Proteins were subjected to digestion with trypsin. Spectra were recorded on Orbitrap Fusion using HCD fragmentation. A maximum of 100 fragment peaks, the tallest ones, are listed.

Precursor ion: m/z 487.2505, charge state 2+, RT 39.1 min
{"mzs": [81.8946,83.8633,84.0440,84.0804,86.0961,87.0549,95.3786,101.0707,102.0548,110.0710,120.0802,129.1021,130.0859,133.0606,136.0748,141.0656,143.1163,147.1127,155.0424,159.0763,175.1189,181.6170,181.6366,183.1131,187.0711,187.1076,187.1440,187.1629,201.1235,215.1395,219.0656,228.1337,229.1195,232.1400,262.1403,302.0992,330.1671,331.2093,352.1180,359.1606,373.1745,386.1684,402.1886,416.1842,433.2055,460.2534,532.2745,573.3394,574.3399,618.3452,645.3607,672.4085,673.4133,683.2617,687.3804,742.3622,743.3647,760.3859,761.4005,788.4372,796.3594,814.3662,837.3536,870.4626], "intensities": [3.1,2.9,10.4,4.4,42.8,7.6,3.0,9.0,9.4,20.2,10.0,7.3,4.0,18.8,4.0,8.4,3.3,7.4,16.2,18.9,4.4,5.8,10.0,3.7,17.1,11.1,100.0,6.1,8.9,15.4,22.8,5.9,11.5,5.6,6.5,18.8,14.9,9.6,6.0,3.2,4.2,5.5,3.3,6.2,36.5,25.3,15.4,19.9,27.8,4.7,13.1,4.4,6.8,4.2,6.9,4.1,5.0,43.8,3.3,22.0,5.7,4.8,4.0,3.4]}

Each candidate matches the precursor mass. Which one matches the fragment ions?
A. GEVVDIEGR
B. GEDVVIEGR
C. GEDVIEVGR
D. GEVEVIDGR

GEDVIEVGR, option C.

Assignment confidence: secure
Peak labels: 86.0961 imm(L/I) | 460.2534 y4 | 573.3394 y5 | 159.0763 a2 | 302.0992 b3 | 187.0711 b2 | 84.0440 imm(E-H2O) | 331.2093 y3 | 102.0548 imm(E) | 232.1400 y2 | 175.1189 y1 | 672.4085 y6 | 742.3622 b7
Likely co-fragmented peptide: TIDLVGNDK, 2+, precursor 487.76. Ions: 147.1127 y1 | 215.1395 b2 | 262.1403 y2 | 330.1671 b3 | 433.2055 y4 | 532.2745 y5 | 645.3607 y6 | 760.3859 y7